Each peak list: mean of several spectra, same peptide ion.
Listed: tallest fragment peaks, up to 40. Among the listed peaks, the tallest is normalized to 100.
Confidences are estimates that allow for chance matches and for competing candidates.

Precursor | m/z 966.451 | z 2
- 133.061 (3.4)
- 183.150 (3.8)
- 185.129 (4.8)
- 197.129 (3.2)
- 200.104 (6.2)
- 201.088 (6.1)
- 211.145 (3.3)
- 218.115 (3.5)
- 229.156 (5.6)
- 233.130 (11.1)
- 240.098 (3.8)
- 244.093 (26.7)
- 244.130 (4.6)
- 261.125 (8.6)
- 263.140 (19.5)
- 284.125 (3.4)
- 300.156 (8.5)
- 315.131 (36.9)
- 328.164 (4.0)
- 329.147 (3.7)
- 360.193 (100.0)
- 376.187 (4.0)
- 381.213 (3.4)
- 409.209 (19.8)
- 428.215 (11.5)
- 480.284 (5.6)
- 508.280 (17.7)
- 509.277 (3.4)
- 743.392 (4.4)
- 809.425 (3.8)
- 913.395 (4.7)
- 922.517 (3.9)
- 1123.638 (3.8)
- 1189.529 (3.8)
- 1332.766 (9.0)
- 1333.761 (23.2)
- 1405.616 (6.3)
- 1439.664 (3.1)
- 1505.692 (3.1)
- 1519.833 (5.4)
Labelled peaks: y2 218.115 | y6 743.392 | y11 1405.616 | b2 244.093 | b3 315.131 | b4 428.215 | b10 1189.529 | b12 1439.664 | y2-H2O 200.104 | y2-NH3 201.088 | y3-H2O 328.164 | y3-NH3 329.147 | b5-H2O 509.277
Peptide call: DQALVTDMWEHLFQQA (prob. 0.90)
Modifications: none
Molecular formula: C86H126N22O27S
Calculated mass: 1930.8883 Da
Explained intensity: 29%
Bonds covered: 7 of 15
Residues whose order the peaks leave open: D1-Q2, T6-E10, H11-L12, F13-Q14, Q15-A16

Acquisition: Sample organism: Escherichia coli. Fragmentation was done with HCD.